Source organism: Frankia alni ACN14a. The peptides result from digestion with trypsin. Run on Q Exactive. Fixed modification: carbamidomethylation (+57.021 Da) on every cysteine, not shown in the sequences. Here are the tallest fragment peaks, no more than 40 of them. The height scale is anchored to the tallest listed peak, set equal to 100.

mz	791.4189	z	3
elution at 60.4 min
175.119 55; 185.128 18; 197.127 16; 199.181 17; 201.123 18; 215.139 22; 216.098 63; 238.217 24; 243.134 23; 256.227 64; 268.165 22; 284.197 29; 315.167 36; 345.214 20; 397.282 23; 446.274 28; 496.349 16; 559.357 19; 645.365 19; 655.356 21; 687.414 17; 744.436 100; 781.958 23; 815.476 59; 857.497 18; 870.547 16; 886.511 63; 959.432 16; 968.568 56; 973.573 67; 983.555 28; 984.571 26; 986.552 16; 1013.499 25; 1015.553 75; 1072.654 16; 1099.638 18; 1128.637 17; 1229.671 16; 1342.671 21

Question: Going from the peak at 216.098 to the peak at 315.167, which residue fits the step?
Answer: The match is valine (V): gap 99.069, residue mass 99.068.

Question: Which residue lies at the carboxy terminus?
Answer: Arginine, i.e. R.

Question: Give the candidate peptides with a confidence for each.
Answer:
1) TNVLDDDSVLATIEAAGQLGTLR (confidence 99%)

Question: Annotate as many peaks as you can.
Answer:
175.119 → y_1
185.128 → int LA
197.127 → int TI-H2O
215.139 → int TI
216.098 → b_2
243.134 → int IE
284.197 → int VLA
315.167 → b_3
446.274 → y_4
559.357 → y_5
687.414 → y_6
744.436 → y_7
815.476 → y_8
886.511 → y_9
959.432 → b_9
1015.553 → y_10
1128.637 → y_11

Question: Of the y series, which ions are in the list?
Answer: y1, y4, y5, y6, y7, y8, y9, y10 and y11.

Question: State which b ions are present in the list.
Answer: b2, b3 and b9.